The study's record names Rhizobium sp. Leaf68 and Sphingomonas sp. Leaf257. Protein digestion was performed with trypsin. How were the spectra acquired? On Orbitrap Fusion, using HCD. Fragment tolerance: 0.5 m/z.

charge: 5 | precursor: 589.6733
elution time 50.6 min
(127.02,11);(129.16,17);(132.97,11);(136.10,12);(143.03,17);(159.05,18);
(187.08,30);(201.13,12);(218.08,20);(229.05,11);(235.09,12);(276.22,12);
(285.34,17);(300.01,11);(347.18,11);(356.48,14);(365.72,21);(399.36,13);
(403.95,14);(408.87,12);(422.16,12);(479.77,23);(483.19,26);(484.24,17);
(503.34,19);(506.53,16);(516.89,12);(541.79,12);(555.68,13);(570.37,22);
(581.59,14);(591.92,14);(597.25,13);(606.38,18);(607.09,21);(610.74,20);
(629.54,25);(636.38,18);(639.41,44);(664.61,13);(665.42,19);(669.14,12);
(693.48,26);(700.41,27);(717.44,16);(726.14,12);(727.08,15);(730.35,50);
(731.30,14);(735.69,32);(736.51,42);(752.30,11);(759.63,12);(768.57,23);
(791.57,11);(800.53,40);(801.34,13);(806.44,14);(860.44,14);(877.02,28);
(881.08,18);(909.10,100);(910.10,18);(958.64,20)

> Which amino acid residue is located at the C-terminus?
Residue: lysine (K).

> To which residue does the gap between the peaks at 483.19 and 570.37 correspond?
Observed difference: 87.18. Matching residue: serine (S). Residue mass: 87.03.

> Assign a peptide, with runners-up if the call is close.
GRGPDSC(cam)IDAVGC(cam)EAAAHGAADAVM(ox)DKVK (0.99)

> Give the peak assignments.
636.38 y5, 806.44 y7 +AV, 403.95 y7 2+, 629.54 y12 2+, 700.41 y14 2+ +AA, 800.53 y16 2+ +EA, 909.10 y18 2+ +GC(cam), 639.41 y19 3+ +V, 483.19 b5, 570.37 b6 +S, 730.35 b7 +C(cam), 365.72 b7 2+, 479.77 b9 2+ +ID, 129.16 y1-H2O, 717.44 y6-H2O, 735.69 y6 or y15 2+, 958.64 y19 2+ or b9, 731.30 b7 isotope

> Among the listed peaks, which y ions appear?
y5, y7, y12, y14, y16, y18 and y19.

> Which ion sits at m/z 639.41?
m/z: 639.41 | Ion: y19 3+ | Description: the last 19 residues (VGCEAAAHGAADAVMDKVK), charge 3+

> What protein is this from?
Glutathione-dependent formaldehyde dehydrogenase (HKX05_19815, A0A7Y7QYK4, Sphingomonas sanguinis), residues 251 to 279.

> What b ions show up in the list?
b5, b6, b7 and b9.